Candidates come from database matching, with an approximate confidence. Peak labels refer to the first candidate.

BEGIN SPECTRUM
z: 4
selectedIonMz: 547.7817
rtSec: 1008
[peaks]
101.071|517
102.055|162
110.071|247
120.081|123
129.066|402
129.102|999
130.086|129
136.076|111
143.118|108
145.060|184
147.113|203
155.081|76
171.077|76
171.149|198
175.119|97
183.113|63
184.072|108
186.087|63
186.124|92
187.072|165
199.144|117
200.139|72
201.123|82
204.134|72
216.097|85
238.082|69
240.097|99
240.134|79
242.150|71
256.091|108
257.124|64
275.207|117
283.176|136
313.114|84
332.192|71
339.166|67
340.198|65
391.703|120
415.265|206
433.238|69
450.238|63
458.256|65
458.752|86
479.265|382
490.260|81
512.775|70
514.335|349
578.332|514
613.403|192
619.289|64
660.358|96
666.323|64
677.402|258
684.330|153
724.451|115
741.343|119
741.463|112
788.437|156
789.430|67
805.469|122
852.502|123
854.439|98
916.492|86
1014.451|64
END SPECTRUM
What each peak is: y1 (147.11); y2 (275.21); y4 (479.27); y4²⁺ (240.13); y5 (578.33); y6 (677.40); y7 (805.47); y12²⁺ (660.36); y15²⁺ (788.44); b2 (129.07); b3 (216.10); y1-H2O (129.10); y1-NH3 (130.09); y4-CH4SO (415.27); y5-CH4SO (514.34); y6-CH4SO (613.40); y7-CH4SO (741.46); y8-NH3 (916.49); y8-NH3²⁺ (458.75); b15-H2O²⁺ (619.29); a2 (101.07); int PGK (283.18); int GPGK (340.20); E immonium (102.06)
Sequences that fit: {"AGSGEGPGKAGSEGLQQVVGM(ox)KK": "secure"}
Modified residues: oxidation on M21
Elemental formula: C90H154N28O33S
Precursor error: +1.1 ppm
Matched intensity: 58%
Bonds covered: 10 of 22
From protein: Immunity-related GTPase family Q protein (IRGQ, Q8WZA9)
Order not fixed by the main ion series: A1-G2, G4-G8, K9-G11, S12-Q16, G20-M21

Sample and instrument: Sample organism: Homo sapiens. Experimental condition: material: primary fibroblasts; treatment: interleukin 1-beta; extract: cytoplasmic fraction; method: Q Exactive, data-dependent, label-free. Digestion: trypsin. Peptide fragmentation: HCD.